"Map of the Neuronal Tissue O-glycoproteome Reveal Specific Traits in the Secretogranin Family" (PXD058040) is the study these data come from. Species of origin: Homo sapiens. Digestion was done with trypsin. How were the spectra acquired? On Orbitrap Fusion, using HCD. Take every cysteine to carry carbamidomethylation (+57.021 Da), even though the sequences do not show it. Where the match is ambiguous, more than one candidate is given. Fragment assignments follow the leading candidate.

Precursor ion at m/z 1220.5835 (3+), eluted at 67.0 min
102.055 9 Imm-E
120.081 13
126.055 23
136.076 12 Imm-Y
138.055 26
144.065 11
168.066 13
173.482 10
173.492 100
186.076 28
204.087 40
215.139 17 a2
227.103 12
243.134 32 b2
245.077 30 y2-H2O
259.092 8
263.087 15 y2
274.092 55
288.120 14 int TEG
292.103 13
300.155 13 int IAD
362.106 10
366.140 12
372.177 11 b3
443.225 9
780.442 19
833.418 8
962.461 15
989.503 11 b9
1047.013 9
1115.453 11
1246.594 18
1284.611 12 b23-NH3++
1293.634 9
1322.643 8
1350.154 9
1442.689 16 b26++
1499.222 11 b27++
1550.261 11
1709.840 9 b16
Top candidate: LEEAQAYLAAGQHDLVPHYYVESIADLTEGLED (possible, 60%)
Neutral mass: 3658.729 Da